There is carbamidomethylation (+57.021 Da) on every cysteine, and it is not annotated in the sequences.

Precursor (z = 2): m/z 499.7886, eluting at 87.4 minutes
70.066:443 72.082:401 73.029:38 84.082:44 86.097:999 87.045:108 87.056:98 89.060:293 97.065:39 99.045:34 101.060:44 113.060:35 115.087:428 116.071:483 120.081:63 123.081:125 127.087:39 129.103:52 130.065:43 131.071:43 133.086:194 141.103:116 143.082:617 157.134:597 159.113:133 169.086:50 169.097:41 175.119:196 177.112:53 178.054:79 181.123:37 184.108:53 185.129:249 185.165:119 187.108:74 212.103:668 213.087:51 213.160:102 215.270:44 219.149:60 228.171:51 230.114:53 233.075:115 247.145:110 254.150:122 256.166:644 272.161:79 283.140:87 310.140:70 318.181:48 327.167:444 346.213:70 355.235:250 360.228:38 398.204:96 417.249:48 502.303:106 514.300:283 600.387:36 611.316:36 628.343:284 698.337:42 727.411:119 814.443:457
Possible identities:
- ALSVNPLER (0.99)
PTMs: none; Calculated monoisotopic mass: 997.5556 Da; Precursor error: +7.0 ppm; Share of listed intensity explained: 41%; Protein's organism: Candidatus Nitrospira; Observed mass: 997.563 Da; Order not fixed by the main ion series: A1-L2, L7-E8
Peak annotations:
imm. P 70.07
imm. V 72.08
imm. L/I 86.10
imm. N 87.06
a2 157.13
y1 175.12
b2 185.13
b3-H2O 254.15
b3 272.16
SVNP internal 398.20
y3 417.25
y4 514.30
y5-NH3 611.32
y5 628.34
y6 727.41
y7 814.44

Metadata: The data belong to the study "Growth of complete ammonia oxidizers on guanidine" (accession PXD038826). The sample was taken from Candidatus Nitrospira inopinata. Digestion protease: trypsin. Which instrument and fragmentation? Q Exactive HF and HCD.